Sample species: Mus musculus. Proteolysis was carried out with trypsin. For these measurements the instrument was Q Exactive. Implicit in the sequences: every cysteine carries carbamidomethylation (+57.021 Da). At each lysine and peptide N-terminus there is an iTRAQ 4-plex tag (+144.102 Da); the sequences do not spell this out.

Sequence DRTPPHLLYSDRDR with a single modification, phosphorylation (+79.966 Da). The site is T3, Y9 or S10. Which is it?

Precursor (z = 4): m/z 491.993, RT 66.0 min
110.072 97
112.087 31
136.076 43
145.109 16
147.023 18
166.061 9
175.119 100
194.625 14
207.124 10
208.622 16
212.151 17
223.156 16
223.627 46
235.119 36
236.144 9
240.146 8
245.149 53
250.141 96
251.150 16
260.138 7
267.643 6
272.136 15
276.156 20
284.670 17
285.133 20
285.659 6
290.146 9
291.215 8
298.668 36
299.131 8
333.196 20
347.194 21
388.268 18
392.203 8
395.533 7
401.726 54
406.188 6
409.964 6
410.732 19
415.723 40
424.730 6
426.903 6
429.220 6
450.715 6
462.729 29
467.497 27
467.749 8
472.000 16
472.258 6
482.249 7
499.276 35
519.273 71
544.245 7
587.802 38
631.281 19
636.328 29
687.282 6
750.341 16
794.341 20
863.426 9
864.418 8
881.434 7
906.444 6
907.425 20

Ion evidence (y7^2 at 462.729, y8^2 at 519.273 and y9^2 at 587.802) fits T3, not Y9. When tested against y7^2 at 462.729, y8^2 at 519.273 and y9^2 at 587.802, the placement at T3 holds and the placement at S10 does not. Answer: T3 (DRT(+79.97)PPHLLYSDRDR).

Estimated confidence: 99%
Fragment annotation: y1 175.12, Imm-H 110.07, b3-H3PO4^2 250.14, y8^2 519.27, y3^2 223.63, Imm-Y 136.08, b6-H3PO4^2 415.72, y9^2 587.80, int. PH 235.12, b4-H3PO4^2 298.67, b3-H3PO4 499.28, Imm-R-NH3 112.09, y7^2 462.73, y10^2 636.33, precursor-H3PO4^4 467.50, b5-H3PO4^2 347.19, y6-NH3 794.34, y7-NH3 907.43, y5-NH3 631.28, int. HL 251.15, whole tag 145.11, int. HL-CO 223.16, b2^2 208.62, y2-H2O 272.14, int. PH-CO 207.12, y2 290.15, y9^3 392.20, precursor-H3PO4^4 isotope 467.75, b3^2 299.13, b1 260.14, y4-NH3 544.25, y7-H2O 906.44, y3-NH3 429.22, y6^2 406.19